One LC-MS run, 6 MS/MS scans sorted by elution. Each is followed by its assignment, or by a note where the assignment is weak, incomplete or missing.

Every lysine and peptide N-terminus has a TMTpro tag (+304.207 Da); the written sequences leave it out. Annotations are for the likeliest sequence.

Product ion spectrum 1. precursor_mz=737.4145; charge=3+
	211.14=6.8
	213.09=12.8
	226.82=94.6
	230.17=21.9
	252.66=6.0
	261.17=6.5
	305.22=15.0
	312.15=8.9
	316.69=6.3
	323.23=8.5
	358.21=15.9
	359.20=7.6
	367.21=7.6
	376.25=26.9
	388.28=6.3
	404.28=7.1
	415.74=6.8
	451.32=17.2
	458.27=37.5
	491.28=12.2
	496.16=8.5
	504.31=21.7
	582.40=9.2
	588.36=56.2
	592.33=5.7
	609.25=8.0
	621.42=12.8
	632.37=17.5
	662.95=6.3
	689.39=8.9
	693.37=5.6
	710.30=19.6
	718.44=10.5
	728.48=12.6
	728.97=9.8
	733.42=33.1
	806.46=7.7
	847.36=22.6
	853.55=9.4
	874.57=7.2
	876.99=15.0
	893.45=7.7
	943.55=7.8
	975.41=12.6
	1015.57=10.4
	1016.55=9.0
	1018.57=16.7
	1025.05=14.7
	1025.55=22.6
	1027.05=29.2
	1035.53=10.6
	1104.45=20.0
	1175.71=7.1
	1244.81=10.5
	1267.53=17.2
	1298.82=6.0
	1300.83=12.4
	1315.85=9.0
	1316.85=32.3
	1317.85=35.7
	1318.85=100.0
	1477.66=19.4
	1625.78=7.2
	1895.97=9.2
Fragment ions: 359.20 is y3, 458.27 is y4, 1175.71 is y8, 588.36 is y8++, 376.25 is b1, 491.28 is b2, 592.33 is b3, 693.37 is b4, 806.46 is b5, 1035.53 is b7, 876.99 is b11++, 1018.57 is b14++, 305.22 is cleaved tag
Possible identities:
#1 ADTTLNN[+0.9840]GLKDVPSR - high
Theoretical neutral mass: 2209.2200 Da
Cleavages seen: 9 of 14
Measured neutral mass: 2209.222 Da

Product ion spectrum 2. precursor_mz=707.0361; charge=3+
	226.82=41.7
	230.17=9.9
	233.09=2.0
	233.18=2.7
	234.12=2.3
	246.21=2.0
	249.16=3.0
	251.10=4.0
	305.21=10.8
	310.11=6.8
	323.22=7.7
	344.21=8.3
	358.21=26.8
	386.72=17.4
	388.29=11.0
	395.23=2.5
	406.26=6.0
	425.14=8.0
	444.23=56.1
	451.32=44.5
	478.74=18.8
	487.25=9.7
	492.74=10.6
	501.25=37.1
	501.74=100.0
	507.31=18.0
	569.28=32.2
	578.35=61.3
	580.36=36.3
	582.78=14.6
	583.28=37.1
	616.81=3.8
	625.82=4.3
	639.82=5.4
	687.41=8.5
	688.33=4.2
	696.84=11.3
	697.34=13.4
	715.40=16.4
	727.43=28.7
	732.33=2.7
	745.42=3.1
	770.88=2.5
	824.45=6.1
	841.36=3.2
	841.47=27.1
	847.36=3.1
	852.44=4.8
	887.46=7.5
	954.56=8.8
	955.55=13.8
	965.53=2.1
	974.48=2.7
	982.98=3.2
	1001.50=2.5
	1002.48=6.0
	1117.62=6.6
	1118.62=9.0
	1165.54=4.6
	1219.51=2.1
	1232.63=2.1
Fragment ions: 451.32 is y1, 580.36 is y2, 727.43 is y3, 841.47 is y4, 954.56 is y5, 1117.62 is y6, 406.26 is b1, 507.31 is b2, 578.35 is b3, 715.40 is b4, 358.21 is b4++, 386.72 is b5++, 887.46 is b6, 444.23 is b6++, 1002.48 is b7, 501.74 is b7++, 1165.54 is b8, 583.28 is b8++, 639.82 is b9++, 696.84 is b10++, 824.45 is y4-NH3, 492.74 is b7-H2O++, 687.41 is a4, 974.48 is a7, 310.11 is int HGD, 425.14 is int HGDN[+0.9840], 305.21 is cleaved tag, 697.34 is b10++ M+1
Possible identities:
#1 TTAHGDN[+0.9840]YINFEK - very high
Theoretical neutral mass: 2118.0879 Da
Cleavages seen: 12 of 12
Organism: Bdellovibrio bacteriovorus
Measured neutral mass: 2118.086 Da

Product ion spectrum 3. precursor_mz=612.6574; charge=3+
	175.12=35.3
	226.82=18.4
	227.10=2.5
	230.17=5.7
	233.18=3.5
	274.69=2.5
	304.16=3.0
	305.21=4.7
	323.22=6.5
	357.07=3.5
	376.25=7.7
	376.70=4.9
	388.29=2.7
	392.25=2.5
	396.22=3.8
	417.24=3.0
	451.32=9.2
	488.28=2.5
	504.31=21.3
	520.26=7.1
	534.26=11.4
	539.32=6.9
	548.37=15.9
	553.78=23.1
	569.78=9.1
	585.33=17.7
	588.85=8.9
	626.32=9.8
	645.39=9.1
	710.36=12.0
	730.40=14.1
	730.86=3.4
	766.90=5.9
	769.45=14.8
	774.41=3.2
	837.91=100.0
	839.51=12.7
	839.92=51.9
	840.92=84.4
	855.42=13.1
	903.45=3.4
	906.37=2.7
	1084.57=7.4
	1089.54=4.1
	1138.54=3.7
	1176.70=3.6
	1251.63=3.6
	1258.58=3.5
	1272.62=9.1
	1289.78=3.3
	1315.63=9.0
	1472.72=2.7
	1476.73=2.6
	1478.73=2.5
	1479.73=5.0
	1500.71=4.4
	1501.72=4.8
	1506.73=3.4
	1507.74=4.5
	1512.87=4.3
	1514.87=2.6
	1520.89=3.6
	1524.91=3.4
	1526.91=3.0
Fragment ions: 175.12 is y1, 304.16 is y2, 417.24 is y3, 488.28 is y4, 585.33 is y5, 769.45 is y7, 553.78 is y9++, 730.86 is y12++, 376.25 is b1, 504.31 is b2, 730.40 is b4, 1138.54 is b7, 1251.63 is b8, 903.45 is y8-NH3, 1089.54 is y9-NH3, 1315.63 is y11-NH3, 305.21 is cleaved tag
Possible identities:
#1 AQPEWEALPAIER plus a sodium ion in place of a proton (+21.982 Da), site not determined - high
Measured neutral mass: 1834.950 Da

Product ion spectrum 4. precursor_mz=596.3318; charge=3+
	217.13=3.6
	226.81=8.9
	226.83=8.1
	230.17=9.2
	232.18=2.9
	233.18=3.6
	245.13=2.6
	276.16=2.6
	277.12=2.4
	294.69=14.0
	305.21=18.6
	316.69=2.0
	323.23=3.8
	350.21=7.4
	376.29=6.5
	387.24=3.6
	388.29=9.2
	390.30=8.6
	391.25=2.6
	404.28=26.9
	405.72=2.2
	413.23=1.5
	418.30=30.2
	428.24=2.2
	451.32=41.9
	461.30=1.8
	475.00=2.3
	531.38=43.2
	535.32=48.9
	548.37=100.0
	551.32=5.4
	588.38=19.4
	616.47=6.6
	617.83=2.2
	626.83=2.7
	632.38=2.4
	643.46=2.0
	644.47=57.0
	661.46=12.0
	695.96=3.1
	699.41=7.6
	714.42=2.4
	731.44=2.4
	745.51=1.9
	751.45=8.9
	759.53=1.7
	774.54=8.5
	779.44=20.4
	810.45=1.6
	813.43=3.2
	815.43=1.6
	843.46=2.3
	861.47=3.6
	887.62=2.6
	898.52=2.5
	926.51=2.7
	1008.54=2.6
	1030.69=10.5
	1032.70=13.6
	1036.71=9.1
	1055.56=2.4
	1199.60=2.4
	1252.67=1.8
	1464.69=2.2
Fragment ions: none made
Possible identities: unassigned
Measured neutral mass: 1785.974 Da

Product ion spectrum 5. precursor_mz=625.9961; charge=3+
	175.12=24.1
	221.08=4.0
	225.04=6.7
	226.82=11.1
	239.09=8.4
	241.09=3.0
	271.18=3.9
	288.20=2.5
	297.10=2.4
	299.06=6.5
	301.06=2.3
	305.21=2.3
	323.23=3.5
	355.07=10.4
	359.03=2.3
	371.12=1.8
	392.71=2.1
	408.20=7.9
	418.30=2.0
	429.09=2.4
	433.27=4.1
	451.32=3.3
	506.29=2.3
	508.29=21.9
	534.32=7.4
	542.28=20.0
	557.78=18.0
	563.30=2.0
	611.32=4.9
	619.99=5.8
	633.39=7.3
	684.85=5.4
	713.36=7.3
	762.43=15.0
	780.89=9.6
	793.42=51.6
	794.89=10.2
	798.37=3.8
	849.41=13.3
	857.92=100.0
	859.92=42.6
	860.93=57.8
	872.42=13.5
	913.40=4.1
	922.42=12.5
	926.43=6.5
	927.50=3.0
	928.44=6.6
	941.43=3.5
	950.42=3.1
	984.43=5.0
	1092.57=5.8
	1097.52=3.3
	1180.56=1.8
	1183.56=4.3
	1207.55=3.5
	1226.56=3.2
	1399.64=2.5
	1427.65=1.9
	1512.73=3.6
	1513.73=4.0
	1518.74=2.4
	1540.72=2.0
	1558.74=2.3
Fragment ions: 175.12 is y1, 288.20 is y2, 508.29 is y4, 793.42 is y7, 557.78 is y10++, 433.27 is b2, 534.32 is b3, 633.39 is b4, 762.43 is b5, 271.18 is y2-NH3, 913.40 is y8-NH3, 984.43 is y9-NH3, 1097.52 is y10-NH3, 1226.56 is y11-NH3, 713.36 is y13-H2O++, 619.99 is parent-H2O+++, 305.21 is cleaved tag
Possible identities:
#1 GATVELADGVEGYLR, carrying a sodium ion in place of a proton (+21.982 Da) at an undetermined site - high
Measured neutral mass: 1874.966 Da

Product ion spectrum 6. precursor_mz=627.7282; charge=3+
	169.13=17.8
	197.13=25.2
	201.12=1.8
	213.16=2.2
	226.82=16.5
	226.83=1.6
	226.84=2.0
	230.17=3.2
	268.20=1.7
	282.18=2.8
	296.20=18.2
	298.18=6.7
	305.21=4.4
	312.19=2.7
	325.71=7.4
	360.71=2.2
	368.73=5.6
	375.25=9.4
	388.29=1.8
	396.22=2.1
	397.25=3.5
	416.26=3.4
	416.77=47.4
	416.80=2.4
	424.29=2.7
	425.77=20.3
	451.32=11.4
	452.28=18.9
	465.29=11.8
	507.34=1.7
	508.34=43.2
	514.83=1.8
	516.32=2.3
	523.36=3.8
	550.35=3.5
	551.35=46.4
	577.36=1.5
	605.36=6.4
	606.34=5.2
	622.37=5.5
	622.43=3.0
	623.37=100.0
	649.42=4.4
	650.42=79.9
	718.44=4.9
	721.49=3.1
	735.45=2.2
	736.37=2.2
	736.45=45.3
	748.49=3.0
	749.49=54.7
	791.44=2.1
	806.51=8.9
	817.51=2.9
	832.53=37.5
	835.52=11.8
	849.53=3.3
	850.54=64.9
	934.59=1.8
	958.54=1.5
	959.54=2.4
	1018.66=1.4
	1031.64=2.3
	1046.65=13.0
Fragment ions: 451.32 is y1, 508.34 is y2, 623.37 is y3, 312.19 is y3++, 736.45 is y4, 368.73 is y4++, 835.52 is y5, 934.59 is y6, 1031.64 is y7, 516.32 is y7++, 452.28 is b1, 551.35 is b2, 650.42 is b3, 749.49 is b4, 850.54 is b5, 1046.65 is b7, 605.36 is y3-H2O, 606.34 is y3-NH3, 718.44 is y4-H2O, 832.53 is b5-H2O, 424.29 is a1, 523.36 is a2, 622.43 is a3, 721.49 is a4, 1018.66 is a7, 169.13 is int PV-CO, 197.13 is int PV, 201.12 is int VT, 213.16 is int VL, 296.20 is int PVV, 298.18 is int VTP, 397.25 is int VVTP, 305.21 is cleaved tag
Possible identities:
#1 FVVVTPVVLN[+0.9840]GK - very high
Theoretical neutral mass: 1880.1632 Da
Cleavages seen: 11 of 11
Organism: Bdellovibrio bacteriovorus
Measured neutral mass: 1880.163 Da

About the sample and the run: The enzyme used for digestion was trypsin. The mass spectrometer used for acquisition was Orbitrap Fusion Lumos.